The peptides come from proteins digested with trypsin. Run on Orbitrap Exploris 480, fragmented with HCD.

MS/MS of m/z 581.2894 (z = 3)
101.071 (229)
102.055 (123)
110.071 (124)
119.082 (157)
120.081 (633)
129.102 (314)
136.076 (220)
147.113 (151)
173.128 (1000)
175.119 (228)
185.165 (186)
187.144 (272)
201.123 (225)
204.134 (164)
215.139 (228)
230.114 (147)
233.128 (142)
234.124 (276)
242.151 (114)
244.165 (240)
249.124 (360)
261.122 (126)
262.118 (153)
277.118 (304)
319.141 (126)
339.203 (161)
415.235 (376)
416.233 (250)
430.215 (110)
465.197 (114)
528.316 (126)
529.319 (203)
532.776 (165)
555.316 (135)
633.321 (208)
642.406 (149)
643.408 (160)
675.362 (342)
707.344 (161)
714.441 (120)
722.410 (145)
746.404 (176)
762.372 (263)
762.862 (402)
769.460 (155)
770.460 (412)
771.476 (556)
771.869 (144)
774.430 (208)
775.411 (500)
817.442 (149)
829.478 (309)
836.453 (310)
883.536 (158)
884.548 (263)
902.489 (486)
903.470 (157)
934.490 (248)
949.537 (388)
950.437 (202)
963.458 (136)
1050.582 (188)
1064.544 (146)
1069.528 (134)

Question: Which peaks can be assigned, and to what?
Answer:
y1: 175.12
y5: 633.32
y6: 746.40
y7: 817.44
y9: 1069.53
y12^2+: 707.34
b2: 201.12
y13-18^2+: 762.37
y13-17^2+: 762.86
a2: 173.13
immonium Q: 101.07
immonium E: 102.06
immonium H: 110.07

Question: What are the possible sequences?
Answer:
1. SIQNMVDHALTIEDR: 99%